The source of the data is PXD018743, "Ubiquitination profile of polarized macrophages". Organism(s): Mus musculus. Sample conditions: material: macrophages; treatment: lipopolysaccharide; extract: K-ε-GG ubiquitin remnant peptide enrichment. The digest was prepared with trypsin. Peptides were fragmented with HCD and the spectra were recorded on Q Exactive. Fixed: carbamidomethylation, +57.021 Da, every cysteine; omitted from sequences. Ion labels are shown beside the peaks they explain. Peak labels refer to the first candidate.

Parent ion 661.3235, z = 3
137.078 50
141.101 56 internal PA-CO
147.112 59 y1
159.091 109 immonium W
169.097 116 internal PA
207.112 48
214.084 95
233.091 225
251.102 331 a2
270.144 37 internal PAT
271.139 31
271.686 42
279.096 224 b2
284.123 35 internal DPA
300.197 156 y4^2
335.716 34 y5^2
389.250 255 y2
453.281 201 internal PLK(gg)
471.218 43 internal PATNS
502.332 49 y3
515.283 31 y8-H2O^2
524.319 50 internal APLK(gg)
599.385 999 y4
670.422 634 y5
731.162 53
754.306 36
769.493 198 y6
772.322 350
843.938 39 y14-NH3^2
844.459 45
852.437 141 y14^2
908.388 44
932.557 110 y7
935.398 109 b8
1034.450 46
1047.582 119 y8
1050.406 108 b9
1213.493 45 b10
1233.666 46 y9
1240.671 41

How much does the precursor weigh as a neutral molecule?
It comes to 1980.949 Da, via (m/z − 1.00728) × 3.

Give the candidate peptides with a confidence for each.
1. YDPATNSWDYVAPLK(gg)K 0.98

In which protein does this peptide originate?
Kelch-like protein 22 (Klhl22, Q99JN2), residues 419 to 434.

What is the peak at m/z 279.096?
Peak at m/z 279.096, assigned b2: the first 2 residues (YD), charge 1+.